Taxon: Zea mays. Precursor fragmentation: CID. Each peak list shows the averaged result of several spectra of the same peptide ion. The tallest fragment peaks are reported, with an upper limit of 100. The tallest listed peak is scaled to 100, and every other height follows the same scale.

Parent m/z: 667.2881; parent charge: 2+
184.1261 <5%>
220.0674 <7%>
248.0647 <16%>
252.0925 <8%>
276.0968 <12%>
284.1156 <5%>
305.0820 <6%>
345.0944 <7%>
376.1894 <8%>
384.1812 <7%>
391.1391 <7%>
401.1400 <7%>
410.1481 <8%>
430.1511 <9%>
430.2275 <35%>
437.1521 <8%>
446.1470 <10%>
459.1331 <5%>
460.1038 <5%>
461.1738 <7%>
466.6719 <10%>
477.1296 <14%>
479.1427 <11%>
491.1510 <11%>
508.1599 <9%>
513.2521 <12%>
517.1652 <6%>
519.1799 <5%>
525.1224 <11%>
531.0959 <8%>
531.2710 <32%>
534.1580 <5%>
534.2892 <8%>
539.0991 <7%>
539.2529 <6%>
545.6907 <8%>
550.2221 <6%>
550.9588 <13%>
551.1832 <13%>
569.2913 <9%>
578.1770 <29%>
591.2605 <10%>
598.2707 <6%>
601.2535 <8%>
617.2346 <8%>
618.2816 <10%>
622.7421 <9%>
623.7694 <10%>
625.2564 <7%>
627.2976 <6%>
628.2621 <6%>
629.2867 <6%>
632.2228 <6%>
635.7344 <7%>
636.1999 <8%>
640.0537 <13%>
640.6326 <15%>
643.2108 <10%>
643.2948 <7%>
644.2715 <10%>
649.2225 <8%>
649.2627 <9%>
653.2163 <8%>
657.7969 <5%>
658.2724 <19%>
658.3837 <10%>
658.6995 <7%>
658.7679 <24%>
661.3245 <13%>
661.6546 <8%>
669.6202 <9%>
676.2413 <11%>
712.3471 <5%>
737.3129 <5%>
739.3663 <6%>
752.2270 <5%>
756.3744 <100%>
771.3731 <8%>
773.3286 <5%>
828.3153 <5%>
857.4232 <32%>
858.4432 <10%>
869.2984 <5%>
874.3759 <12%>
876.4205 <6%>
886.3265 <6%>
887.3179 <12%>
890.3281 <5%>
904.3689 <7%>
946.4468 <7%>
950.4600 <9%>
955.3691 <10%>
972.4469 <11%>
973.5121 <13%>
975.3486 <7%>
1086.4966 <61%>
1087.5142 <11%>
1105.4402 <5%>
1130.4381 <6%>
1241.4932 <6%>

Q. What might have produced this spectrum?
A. SC(cam)NDTPQTPEGK
How sure: 99%

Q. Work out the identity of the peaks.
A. 220.07 -> a2, 248.06 -> b2, 284.12 -> internal PEG, 345.09 -> b3-NH3, 430.23 -> y4, 459.13 -> b4-H2O, 460.10 -> b4-NH3, 477.13 -> b4, 491.15 -> internal C(cam)NDT, 513.25 -> y5-H2O, 531.27 -> y5, 578.18 -> b5, 623.77 -> y11++, 658.27 -> precursor-H2O++, 658.77 -> precursor-NH3++, 739.37 -> y7-NH3, 756.37 -> y7, 857.42 -> y8, 886.33 -> b8-H2O, 887.32 -> b8-NH3, 904.37 -> b8, 972.45 -> y9, 1086.50 -> y10, 1087.51 -> y10 isotope, 1130.44 -> b10

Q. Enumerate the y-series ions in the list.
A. y4, y5, y7, y8, y9, y10 and y11.

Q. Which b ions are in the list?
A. b2, b4, b5, b8 and b10.

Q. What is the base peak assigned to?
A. m/z 756.3744 = y7; the last 7 residues (PQTPEGK), charge 1+.

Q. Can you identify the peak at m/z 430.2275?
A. The peak at m/z 430.2275 is assigned to y4, which represents the last 4 residues (PEGK), charge 1+.